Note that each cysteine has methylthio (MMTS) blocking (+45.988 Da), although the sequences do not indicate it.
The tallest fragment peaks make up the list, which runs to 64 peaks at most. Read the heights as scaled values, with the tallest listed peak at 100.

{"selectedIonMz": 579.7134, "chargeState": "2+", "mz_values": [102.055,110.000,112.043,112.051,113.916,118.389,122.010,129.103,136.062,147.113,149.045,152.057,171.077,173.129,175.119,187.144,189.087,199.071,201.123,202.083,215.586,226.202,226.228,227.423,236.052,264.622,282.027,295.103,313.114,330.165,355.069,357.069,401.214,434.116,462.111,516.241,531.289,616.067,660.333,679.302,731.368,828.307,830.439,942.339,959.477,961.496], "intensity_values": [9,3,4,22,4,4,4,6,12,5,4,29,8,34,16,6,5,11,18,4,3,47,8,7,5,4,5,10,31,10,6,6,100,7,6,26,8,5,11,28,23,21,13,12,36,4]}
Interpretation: ESNCYDPER - firm
PTMs: only the fixed ones
Elemental formula: C45H67N13O19S2
Explained intensity: 42%
Bonds covered: 6 of 8
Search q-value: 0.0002
From protein: Clathrin heavy chain 1 (CLTC, Q00610)
Species: Homo sapiens
Observed mass: 1157.412 Da
Residues the ladder does not order: E1-S2, P7-E8
Marked peaks:
a1 102.055
y1 175.119
a2 189.087
b2-H2O 199.071
int(SN) 202.083
b3-H2O 313.114
y3 401.214
b4-H2O 462.111
y4 516.241
y5 679.302
y6 828.307
y7 942.339

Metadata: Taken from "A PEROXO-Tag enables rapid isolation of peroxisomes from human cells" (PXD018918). This one is from Homo sapiens. The sample: strain: HEK293T; material: whole-cell lysate; extract: none (whole-cell digest); pool: Control-PEROXO and HA-PEROXO cells combined, high pH fractionated. The sample was digested using trypsin. Which instrument? Q Exactive HF-X.